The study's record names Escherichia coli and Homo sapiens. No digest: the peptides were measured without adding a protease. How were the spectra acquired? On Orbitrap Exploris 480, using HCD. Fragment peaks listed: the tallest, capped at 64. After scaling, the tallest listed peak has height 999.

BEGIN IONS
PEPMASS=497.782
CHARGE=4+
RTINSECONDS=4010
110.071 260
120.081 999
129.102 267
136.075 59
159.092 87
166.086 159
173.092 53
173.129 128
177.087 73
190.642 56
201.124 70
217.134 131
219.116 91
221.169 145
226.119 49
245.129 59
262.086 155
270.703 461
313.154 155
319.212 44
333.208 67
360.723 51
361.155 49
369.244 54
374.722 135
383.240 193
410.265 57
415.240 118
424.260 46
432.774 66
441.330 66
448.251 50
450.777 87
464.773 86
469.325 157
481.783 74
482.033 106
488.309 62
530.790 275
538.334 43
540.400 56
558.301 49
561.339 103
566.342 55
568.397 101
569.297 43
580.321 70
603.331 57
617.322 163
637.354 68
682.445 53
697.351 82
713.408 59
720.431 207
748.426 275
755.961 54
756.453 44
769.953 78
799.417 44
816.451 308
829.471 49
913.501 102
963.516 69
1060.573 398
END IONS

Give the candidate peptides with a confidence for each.
RKLAVNM[+15.9949]VPFPRLHFF [99%]

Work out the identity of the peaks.
* 120.081 = F immonium
* 1060.573 = y8
* 816.451 = y6
* 530.790 = y8++
* 748.426 = int PFPRLH
* 110.071 = H immonium
* 166.086 = y1
* 469.325 = b4
* 313.154 = y2
* 262.086 = int NM[+15.9949]
* 217.134 = int PF-CO
* 415.240 = b7++
* 482.033 = p-CH4SO++++ 13C
* 568.397 = b5
* 464.773 = b8++
* 769.953 = b13++
* 481.783 = p-CH4SO++++
* 580.321 = y9++
* 963.516 = y7
* 333.208 = b6-NH3++
* 441.330 = a4
* 245.129 = int PF
* 713.408 = b12++
* 540.400 = a5
* 190.642 = b3-H2O++
* 829.471 = b7
* 361.155 = int VNM[+15.9949]
* 799.417 = y6-NH3